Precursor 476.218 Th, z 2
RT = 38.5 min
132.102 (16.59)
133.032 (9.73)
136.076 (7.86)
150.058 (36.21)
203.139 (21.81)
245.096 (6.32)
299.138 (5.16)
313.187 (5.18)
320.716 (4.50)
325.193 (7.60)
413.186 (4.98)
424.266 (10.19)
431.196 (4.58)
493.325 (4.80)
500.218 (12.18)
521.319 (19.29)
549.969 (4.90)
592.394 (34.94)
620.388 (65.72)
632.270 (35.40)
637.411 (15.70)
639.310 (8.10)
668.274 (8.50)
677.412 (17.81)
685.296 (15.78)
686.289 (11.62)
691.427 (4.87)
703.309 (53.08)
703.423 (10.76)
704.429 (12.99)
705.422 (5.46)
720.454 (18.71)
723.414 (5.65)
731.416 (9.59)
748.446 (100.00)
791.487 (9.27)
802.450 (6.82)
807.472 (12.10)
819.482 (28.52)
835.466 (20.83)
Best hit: SPM[Oxidation]SVNAVM
P(correct): 0.90
Mods: oxidation on M3 | Calculated monoisotopic mass: 950.4201 Da | Matched intensity: 25% | Cleavages seen: 3 of 8 | Protein match: T-complex protein 1 subunit delta (CCT4, P50991) | Protein positions: 184-192 | Protein's organism: Homo sapiens | Precursor neutral mass: 950.421 Da
Interpreted peaks: 150.058 is y1, 431.196 is int. PM[Oxidation]SV, 500.218 is b5-18, 632.270 is b6, 639.310 is b7-64, 685.296 is b7-18, 686.289 is b7-17, 703.309 is b7
Probable co-eluting peptide: APRVPVQAL [z=2] - 132.102 is y1, 203.139 is y2, 424.266 is b4, 521.319 is b5, 620.388 is b6, 748.446 is b7, 819.482 is b8

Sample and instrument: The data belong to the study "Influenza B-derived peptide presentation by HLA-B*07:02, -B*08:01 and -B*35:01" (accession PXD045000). Species: Homo sapiens. Sample details: strain: C1R.B*07:02; material: B-lymphoblastoid cells; genotype: transfected with HLA-B*07:02; treatment: uninfected; extract: HLA class I peptides immunopurified with W6/32 antibody; fraction: pool 5. No protease was added before measurement. Recorded on Q Exactive.